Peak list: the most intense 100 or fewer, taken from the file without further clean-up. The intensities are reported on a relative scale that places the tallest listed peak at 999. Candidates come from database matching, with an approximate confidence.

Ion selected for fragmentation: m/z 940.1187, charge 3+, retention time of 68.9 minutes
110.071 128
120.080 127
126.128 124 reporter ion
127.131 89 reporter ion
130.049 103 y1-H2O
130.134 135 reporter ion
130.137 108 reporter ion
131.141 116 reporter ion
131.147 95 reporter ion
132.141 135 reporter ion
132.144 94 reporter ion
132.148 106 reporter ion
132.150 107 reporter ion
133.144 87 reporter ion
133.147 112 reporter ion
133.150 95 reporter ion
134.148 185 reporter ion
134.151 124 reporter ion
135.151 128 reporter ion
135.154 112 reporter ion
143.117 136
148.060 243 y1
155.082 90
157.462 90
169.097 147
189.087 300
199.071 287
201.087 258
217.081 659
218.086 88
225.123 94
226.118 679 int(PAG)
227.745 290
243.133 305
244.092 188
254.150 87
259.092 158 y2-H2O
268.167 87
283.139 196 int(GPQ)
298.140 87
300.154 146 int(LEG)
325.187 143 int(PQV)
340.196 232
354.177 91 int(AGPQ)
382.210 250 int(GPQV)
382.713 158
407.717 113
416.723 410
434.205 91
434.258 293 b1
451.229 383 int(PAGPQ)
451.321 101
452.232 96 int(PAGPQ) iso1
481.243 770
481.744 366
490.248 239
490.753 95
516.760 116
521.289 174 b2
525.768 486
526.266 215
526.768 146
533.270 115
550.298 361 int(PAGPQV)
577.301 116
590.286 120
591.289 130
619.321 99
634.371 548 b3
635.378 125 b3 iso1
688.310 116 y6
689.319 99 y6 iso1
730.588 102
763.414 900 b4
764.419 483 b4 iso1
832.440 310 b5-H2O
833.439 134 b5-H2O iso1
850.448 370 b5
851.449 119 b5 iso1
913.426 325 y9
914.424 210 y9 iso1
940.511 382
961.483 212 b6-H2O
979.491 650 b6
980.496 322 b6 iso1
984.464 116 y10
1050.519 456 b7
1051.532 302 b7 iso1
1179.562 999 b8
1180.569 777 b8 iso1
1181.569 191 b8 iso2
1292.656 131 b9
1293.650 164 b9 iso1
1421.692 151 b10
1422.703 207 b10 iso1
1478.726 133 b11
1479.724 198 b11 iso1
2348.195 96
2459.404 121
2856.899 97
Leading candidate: (tmtpro)-ESLESEAELEGLQDAPAGPQVSEE
Reliability: 99%
Mods: a TMTpro tag on the N-terminus
Formula: C112[13C]7H189N27[15N]2O49
Calculated monoisotopic mass: 2817.3364 Da
Mass error: -0.8 ppm
Explained intensity: 63%
Cleavages seen: 15 of 23
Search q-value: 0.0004
Source protein: Ankyrin repeat and MYND domain-containing protein 2 (ANKMY2, Q8IV38)
Location: 418-441
Taxon: Homo sapiens
Measured neutral mass: 2817.334 Da
Order taken from the database: L12-D14, P16-G18, P19-E23

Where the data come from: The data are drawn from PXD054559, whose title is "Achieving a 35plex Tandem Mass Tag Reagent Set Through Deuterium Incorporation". The biological material was derived from Homo sapiens. Cleavage enzyme: trypsin. The fragmentation method was HCD.